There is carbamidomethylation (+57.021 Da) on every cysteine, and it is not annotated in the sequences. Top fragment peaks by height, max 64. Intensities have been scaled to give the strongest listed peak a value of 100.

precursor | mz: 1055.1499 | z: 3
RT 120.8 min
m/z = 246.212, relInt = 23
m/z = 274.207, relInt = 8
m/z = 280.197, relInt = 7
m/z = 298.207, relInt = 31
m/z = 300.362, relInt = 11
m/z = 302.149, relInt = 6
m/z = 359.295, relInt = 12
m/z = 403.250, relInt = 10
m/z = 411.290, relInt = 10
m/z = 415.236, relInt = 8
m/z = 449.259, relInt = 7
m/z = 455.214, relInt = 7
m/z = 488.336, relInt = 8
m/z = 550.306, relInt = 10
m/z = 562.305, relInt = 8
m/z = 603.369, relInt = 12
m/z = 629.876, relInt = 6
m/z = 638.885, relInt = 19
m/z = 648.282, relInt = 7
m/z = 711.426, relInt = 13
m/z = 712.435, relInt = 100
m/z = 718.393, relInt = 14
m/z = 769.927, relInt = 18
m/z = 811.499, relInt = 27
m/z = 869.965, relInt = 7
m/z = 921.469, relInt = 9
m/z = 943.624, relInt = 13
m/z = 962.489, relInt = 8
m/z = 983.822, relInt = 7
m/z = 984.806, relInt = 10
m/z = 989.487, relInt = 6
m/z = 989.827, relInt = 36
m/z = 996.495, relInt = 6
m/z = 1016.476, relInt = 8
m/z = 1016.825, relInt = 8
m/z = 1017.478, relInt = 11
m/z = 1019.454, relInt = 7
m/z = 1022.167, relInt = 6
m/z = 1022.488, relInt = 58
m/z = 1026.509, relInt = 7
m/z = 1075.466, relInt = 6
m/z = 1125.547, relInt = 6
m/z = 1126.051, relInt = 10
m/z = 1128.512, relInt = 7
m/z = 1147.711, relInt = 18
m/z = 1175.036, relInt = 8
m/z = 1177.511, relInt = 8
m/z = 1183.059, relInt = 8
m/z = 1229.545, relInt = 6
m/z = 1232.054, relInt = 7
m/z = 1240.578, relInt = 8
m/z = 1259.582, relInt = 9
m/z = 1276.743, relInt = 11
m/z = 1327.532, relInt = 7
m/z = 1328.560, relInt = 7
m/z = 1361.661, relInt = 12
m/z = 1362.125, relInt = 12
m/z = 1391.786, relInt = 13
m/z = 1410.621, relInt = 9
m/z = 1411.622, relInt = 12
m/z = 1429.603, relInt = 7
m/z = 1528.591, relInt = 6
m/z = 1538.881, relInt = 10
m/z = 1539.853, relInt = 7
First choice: LK(+4.03)LEDDS(+79.97)EES(+79.97)DAEFDEGFK(+4.03)VPGFLFK(+4.03)
Match confidence: high
Mods: a SILAC label on K2, phosphorylation on S7, phosphorylation on S10, a SILAC label on K19 and a SILAC label on K26; Monoisotopic mass: 3162.4153 Da; Precursor mass error: +4.0 ppm; Intensity explained: 58%; Bonds covered: 15 of 25; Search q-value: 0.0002; Protein: DNA excision repair protein ERCC-6 (ERCC6, Q03468); Organism: Homo sapiens; Order taken from the database: L1-K2, S7-D11, A12-E13, G17-F18, P21-F23, F25-K26
Marked peaks: b2 = 246.212, y2-H2O = 280.197, y2 = 298.207, internal-PGF = 302.149, b3 = 359.295, y3 = 411.290, internal-PGFL = 415.236, b4 = 488.336, internal-PGFLF = 562.305, b5 = 603.369, y11-H2O(2+) = 629.876, y11(2+) = 638.885, y6 = 712.435, b6 = 718.393, y13(2+) = 769.927, y7 = 811.499, y15(2+) = 869.965, y8 = 943.624, p-H3PO4(3+) = 1022.488, y18-H3PO4(2+) = 1026.509, y10 = 1147.711, b20-H3PO4(2+) = 1177.511, y21-H3PO4(2+) = 1232.054, y11 = 1276.743, b11-H3PO4 = 1327.532, y12 = 1391.786, y24-H3PO4(2+) = 1410.621

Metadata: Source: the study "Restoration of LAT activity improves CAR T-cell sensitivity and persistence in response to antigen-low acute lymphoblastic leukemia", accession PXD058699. Source species: Homo sapiens. Recorded for this sample: strain: Jurkat (CD22BBz CAR clone) co-incubated with NALM6; material: cells; time: 15 min co-incubation; extract: phosphopeptides (TiO2 and Fe-NTA enrichment); fraction: high pH fraction 11. Proteolytic enzyme: trypsin. Measured on Q Exactive HF-X (HCD).